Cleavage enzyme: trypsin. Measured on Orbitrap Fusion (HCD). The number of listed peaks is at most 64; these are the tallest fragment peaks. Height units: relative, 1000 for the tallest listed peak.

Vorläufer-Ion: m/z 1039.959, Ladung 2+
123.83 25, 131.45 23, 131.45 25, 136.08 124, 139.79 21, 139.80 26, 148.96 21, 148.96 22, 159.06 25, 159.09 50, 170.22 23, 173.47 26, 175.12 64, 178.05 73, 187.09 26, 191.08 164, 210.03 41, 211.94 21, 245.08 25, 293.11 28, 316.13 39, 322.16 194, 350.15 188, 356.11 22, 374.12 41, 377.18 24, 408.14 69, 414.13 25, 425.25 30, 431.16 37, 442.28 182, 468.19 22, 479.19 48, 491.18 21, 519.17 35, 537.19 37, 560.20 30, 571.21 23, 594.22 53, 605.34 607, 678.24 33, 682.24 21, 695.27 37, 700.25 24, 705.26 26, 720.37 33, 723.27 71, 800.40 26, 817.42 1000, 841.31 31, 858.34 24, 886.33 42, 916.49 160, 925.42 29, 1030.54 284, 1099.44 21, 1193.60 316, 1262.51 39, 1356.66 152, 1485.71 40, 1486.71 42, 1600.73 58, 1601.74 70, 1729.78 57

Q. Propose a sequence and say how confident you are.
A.
#1 YWEDEYYNVPDYPVAR | 99%

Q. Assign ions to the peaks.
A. 175.12 [y1 +R], 442.28 [y4 +PVA], 605.34 [y5 +Y], 720.37 [y6 +D], 817.42 [y7 +P], 916.49 [y8 +V], 1030.54 [y9 +N], 1193.60 [y10 +Y], 1356.66 [y11 +Y], 1485.71 [y12 +E], 1600.73 [y13 +D], 1729.78 [y14 +E], 350.15 [b2 +YW], 479.19 [b3 +E], 594.22 [b4 +D], 723.27 [b5 +E], 886.33 [b6 +Y], 1262.51 [b9 +YNV], 425.25 [y4-17], 800.40 [y7-17], 705.26 [b5-18], 322.16 [a2], 695.27 [a5], 858.34 [a6], 245.08 [int. ED], 293.11 [int. EY], 316.13 [int. WE], 356.11 [int. EDE-18], 374.12 [int. EDE], 377.18 [int. YNV], 408.14 [int. DEY], 431.16 [int. WED], 537.19 [int. EDEY], 560.20 [int. WEDE], 571.21 [int. DEYY], 136.08 [Imm-Y], 159.09 [Imm-W], 1486.71 [y12 13C], 1601.74 [y13 13C]

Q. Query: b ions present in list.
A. b2, b3, b4, b5, b6 and b9.

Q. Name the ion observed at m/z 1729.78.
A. The peak at m/z 1729.78 is assigned to y14, which represents the last 14 residues (EDEYYNVPDYPVAR), charge 1+.

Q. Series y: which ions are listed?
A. y1, y4, y5, y6, y7, y8, y9, y10, y11, y12, y13 and y14.